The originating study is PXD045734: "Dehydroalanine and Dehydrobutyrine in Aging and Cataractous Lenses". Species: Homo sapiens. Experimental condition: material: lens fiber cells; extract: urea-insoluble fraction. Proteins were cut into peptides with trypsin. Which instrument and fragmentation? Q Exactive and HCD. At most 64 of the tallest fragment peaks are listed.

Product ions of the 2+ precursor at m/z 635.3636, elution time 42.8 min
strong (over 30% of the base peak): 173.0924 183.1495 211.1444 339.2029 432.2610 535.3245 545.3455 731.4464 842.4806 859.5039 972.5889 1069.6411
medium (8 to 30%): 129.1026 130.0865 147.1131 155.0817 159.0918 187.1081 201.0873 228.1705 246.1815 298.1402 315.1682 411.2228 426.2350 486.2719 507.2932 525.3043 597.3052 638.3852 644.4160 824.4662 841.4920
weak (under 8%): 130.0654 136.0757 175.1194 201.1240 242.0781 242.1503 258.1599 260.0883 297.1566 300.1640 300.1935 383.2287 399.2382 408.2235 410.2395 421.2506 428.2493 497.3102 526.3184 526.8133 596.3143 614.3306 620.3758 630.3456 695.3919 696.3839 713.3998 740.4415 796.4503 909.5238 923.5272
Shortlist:
- AEPLQSVLWVK (99%)
Modifications: none; Formula: C60H96N14O16; Calculated monoisotopic mass: 1268.7129 Da; Share of listed intensity explained: 85%; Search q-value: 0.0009; Taxon: Homo sapiens; Measured neutral mass: 1268.713 Da; Peptide ends: one end was not made by the enzyme; Stretches of unproven order: A1-E2
Fragment annotation:
183.1495	internal PL-CO
859.5039	y7
535.3245	y9²⁺
731.4464	y6
173.0924	a2
211.1444	internal PL
339.2029	internal PLQ
972.5889	y8
1069.6411	y9
432.2610	y3
842.4806	y7-NH3
545.3455	y4
201.0873	b2
147.1131	y1
246.1815	y2
159.0918	imm W
129.1026	y1-H2O
638.3852	internal PLQSVL
130.0865	y1-NH3
525.3043	internal PLQSV
644.4160	y5
426.2350	internal PLQS
298.1402	b3
486.2719	internal SVLW
841.4920	y7-H2O
411.2228	b4
187.1081	internal SV
228.1705	y2-H2O
315.1682	internal QSV
428.2493	internal LQSV
526.8133	y9-NH3²⁺
242.1503	internal LQ
297.1566	internal QSV-H2O
421.2506	y7-H2O²⁺
526.3184	y9-H2O²⁺
383.2287	a4
399.2382	internal VLW
300.1935	internal SVL